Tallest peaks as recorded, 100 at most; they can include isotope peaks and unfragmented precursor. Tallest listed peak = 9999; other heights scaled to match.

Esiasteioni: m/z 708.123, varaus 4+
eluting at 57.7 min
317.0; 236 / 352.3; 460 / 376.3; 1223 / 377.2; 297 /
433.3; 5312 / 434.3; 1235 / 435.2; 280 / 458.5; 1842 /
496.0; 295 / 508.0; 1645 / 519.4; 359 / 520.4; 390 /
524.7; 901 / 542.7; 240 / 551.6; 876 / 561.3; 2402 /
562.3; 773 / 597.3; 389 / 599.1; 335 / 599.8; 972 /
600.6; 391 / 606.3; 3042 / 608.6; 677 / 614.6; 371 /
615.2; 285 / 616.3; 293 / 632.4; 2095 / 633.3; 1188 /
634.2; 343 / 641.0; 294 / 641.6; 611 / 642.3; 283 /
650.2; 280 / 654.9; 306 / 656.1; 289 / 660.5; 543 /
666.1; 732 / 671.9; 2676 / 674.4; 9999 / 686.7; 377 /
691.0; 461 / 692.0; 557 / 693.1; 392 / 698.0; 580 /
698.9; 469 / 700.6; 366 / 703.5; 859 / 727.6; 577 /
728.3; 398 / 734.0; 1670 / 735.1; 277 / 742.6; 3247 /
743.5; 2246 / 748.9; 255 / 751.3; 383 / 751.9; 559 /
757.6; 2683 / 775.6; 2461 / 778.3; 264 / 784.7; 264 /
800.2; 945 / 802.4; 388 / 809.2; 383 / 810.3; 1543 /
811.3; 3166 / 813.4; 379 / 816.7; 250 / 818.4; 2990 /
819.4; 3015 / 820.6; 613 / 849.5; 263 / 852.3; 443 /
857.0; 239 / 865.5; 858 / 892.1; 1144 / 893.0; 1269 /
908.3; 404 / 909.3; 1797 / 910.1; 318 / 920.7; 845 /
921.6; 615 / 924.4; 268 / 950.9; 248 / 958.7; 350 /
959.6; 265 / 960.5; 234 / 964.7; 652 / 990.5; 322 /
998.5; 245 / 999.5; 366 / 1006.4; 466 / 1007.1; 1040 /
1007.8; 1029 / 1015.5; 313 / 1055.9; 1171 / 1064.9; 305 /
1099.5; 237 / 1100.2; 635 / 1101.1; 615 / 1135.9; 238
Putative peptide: [TMT6plex]-AAFLADPVSNMAMAYGSSLAAQGK[TMT6plex]
Confidence in the match: very strong
Molecular formula: C119[13C]8H203N29[15N]2O37S2
Monoisotopic mass: 2828.4607 Da
Backbone bonds with an ion: 11 of 23
Organism: Homo sapiens
Measured neutral mass: 2828.463 Da
Peaks accounted for:
433.3: y2
742.6: y13++
606.3: y10++
818.4: b6
561.3: y3
632.4: y4 or b4
508.0: b8++
810.3: b14++
434.3: y2 13C
376.3: y1
892.1: b15++
1007.8: b18++
703.5: y5 or b5
920.7: b16++
562.3: y3 13C
1006.4: y18++
519.4: b3
990.5: y8
377.2: y1 13C

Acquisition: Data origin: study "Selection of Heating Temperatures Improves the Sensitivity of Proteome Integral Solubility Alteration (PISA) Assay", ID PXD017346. Derived from Homo sapiens. The study evaluates how the choice of heating temperatures affects the sensitivity of the proteome integral solubility alteration (PISA) thermal shift assay. Human cell line lysate was treated with a ligand (here 10 mM NAD) or control, heated at selected temperatures (52 and 54 °C), and the soluble fractions were compared by TMT-based quantitative proteomics. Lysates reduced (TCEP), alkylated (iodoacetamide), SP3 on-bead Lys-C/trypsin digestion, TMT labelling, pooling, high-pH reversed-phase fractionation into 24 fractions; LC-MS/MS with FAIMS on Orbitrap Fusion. Conditions of this sample: material: cell line lysate. Protease used: trypsin. Acquisition details: instrument Orbitrap Fusion, fragmentation CID. Fragment tolerance: 0.5 m/z.